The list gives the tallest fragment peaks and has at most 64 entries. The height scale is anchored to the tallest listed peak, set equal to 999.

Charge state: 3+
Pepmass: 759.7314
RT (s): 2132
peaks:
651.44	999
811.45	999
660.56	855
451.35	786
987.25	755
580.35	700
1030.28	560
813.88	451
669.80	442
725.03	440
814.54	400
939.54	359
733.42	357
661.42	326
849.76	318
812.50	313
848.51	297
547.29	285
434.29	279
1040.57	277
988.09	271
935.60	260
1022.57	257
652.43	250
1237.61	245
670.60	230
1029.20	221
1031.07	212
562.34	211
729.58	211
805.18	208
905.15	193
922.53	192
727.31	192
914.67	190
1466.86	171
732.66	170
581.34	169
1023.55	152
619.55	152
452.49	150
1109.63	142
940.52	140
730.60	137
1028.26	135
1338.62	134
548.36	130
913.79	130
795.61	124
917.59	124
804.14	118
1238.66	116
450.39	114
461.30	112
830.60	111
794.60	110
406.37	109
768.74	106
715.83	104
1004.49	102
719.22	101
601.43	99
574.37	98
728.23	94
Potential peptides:
1) [+304.2054]-ELLSTSSSQTQC[+57.0215]AEK[+304.2054] (0.99)
Modified residues: an iTRAQ 8-plex tag on the N-terminus, carbamidomethylation on C12 and an iTRAQ 8-plex tag on K15
Molecular formula: C80[13C]14H161N25[15N]2O35S
Cleavages seen: 13 of 14
Precursor neutral mass: 2276.172 Da
Peak identities: y3 = 651.44 | y4 = 811.45 | b3 = 660.56 | y1 = 451.35 | y2 = 580.35 | b12^2 = 813.88 | b10^2 = 669.80 | b11-H2O^2 = 725.03 | y5 = 939.54 | b3 13C = 661.42 | b13^2 = 849.76 | y4 13C = 812.50 | b5 = 848.51 | b2 = 547.29 | b1 = 434.29 | y6 = 1040.57 | b6 = 935.60 | b7 = 1022.57 | y3 13C = 652.43 | b9 or y8-H2O = 1237.61 | y2-H2O = 562.34 | b14-H2O^2 = 905.15 | y14^2 or y5-NH3 = 922.53 | b11 = 1466.86 | y2 13C = 581.34 | b9^2 or y8-H2O^2 = 619.55 | y1 13C = 452.49 | b8 = 1109.63 | y5 13C = 940.52 | b10 = 1338.62 | b2 13C = 548.36 | b6-H2O = 917.59 | b5-H2O = 830.60 | y4^2 or a1 = 406.37

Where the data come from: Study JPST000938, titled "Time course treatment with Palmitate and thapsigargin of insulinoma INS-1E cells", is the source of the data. The specimen is from Rattus rattus. Experimental condition: material: INS-1E insulinoma cells; strain: INS-1E. Proteins were digested with trypsin. Mass spectrometer: LTQ Orbitrap Velos. Fragmentation method: CID. The fragment scans are low resolution (about ±0.5 m/z).